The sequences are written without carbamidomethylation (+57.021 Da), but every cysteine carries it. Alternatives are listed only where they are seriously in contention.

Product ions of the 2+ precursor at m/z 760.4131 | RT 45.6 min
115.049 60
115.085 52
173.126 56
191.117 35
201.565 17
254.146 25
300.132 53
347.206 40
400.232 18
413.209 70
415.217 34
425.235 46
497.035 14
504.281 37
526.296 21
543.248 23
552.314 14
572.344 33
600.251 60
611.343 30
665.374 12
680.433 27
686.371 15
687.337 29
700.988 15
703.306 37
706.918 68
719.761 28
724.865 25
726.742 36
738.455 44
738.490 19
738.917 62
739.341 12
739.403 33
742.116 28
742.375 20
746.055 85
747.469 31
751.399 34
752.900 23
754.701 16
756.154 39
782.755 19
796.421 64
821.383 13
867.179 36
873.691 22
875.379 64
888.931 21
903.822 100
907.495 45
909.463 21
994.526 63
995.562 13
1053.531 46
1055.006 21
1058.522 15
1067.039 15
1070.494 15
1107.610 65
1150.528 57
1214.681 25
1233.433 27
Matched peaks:
- y5, 665.37
- y7, 907.50
- y8, 994.53
- y9, 1107.61
- b1, 115.05
- b3, 300.13
- b4, 413.21
- b5, 526.30
- b7, 742.38
- y3-NH3, 400.23
- prec-H2O++, 751.40
Proposed sequence: (carb)-AGQLLSELFTNRK
Chance of being right: 35%
Alternative assignments: (carb)-AGQLISELFTNRK [35%]
I/L variants: identical fragment masses.
Precursor neutral mass: 1518.812 Da

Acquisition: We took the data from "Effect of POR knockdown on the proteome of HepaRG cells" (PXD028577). The sample is from Homo sapiens. Digestion: trypsin. The instrument used was 6550 iFunnel Q-TOF LC/MS.